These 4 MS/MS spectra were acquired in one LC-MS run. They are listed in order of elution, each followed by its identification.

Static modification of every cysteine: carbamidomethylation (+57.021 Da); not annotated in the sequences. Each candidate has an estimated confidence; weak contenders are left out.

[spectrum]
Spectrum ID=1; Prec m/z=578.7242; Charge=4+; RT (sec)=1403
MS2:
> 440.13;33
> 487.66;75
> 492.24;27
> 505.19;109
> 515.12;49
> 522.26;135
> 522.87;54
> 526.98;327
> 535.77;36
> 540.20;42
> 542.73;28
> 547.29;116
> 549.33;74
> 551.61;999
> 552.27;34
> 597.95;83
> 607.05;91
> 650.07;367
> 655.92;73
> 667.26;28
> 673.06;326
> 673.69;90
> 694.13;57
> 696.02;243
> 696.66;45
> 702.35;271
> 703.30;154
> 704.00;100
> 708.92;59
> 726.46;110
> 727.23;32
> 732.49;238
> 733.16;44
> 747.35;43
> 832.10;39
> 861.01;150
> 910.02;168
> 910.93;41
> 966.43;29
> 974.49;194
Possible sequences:
* NSWGHHDCSHEEDAGVECSV [probable, 90%]
Modified residues: only the fixed ones
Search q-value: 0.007
Protein match: Macrophage receptor MARCO (MARCO, Q9UEW3)
Fragment annotation:
* 607.05 = b16^3+ or y11-H2O^2+
* 650.07 = y6 or b17^3+
* 702.35 = b6-NH3
* 703.30 = b6-NH3 isotope
* 732.49 = b19^3+
* 832.10 = b14^2+
* 910.02 = b16^2+
* 974.49 = b17^2+

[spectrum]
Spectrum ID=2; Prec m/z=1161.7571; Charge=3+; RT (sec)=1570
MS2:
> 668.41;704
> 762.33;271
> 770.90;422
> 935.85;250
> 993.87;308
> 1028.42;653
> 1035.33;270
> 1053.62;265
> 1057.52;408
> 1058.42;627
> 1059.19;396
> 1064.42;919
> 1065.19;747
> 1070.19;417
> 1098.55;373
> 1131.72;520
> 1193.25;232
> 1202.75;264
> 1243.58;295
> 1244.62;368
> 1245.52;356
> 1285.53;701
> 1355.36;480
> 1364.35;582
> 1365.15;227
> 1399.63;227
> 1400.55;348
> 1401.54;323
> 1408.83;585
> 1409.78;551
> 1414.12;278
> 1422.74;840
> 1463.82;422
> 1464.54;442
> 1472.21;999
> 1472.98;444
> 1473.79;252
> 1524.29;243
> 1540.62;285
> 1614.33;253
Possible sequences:
* CDQHTDCYSCTANTNDCHWCNDHCVPR [probable, 90%]
Modified residues: only the fixed ones
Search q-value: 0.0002
Protein match: Attractin (ATRN, O75882)
Fragment annotation:
* 668.41 = y5
* 770.90 = y11^2+
* 935.85 = y14^2+
* 1028.42 = y16^2+
* 1057.52 = y8
* 1070.19 = y25^3+ or y17-H2O^2+
* 1202.75 = y19^2+
* 1243.58 = y9
* 1364.35 = y21^2+
* 1399.63 = b22-H2O^2+
* 1408.83 = b22^2+
* 1472.21 = y23^2+
* 1540.62 = y11

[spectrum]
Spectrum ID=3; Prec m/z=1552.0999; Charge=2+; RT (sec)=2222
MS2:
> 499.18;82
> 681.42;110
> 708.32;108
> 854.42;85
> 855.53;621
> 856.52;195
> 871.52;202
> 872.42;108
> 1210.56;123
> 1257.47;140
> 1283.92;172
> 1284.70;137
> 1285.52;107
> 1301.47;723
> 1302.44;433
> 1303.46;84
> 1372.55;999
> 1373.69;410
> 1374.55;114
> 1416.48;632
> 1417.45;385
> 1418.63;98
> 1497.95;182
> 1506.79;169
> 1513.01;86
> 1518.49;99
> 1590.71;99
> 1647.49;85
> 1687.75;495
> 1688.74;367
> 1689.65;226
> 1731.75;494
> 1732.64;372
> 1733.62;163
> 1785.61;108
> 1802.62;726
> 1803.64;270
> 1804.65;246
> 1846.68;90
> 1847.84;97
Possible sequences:
* RQCVPTEPCEDAEDDCGNDFQCSTGR [probable, 90%]
Modified residues: only the fixed ones
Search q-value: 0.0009
Protein match: Complement component C9 (C9, P02748)
Fragment annotation:
* 708.32 = y6
* 854.42 = b7-NH3
* 855.53 = y7
* 856.52 = y7 isotope
* 871.52 = b7
* 872.42 = b7 isotope
* 1257.47 = b10
* 1301.47 = y11
* 1302.44 = y11 isotope
* 1372.55 = b11
* 1373.69 = b11 isotope
* 1416.48 = y12
* 1417.45 = y12 isotope
* 1687.75 = b14
* 1688.74 = b14 isotope
* 1731.75 = y15
* 1732.64 = y15 isotope
* 1785.61 = b15-NH3
* 1802.62 = b15
* 1803.64 = b15 isotope
* 1846.68 = y16
* 1847.84 = y16 isotope

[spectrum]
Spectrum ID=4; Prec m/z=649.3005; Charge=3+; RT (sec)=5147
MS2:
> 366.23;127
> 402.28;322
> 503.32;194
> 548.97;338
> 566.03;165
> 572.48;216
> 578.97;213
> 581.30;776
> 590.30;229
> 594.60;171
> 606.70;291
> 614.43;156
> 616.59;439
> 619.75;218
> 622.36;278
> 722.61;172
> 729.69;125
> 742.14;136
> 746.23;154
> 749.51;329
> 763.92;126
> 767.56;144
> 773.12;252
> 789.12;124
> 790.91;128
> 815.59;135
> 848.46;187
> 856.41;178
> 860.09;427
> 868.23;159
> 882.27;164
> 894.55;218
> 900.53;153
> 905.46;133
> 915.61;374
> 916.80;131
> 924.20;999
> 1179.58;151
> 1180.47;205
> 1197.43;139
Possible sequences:
* DTCFEGGDITTVFTPSAK [probable, 90%]
Modified residues: only the fixed ones
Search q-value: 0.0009
Protein match: Coagulation factor XI (F11, P03951)
Fragment annotation:
* 402.28 = y4
* 503.32 = y5
* 548.97 = b10^2+
* 581.30 = y11-H2O^2+
* 590.30 = y11^2+ or b11-H2O^2+
* 722.61 = b13^2+
* 749.51 = y7
* 763.92 = b14-H2O^2+
* 773.12 = b14^2+
* 882.27 = b8
* 900.53 = b17^2+
* 1179.58 = y11
* 1197.43 = b11

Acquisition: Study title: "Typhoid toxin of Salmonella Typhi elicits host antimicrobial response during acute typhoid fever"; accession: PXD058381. The sample was obtained from Homo sapiens. Recorded for this sample: material: blood plasma, immunodepleted of 14 abundant proteins. Enzyme: trypsin. Instrument: LTQ Orbitrap Elite, CID. Low-resolution MS/MS; allow 0.5 m/z on fragment masses.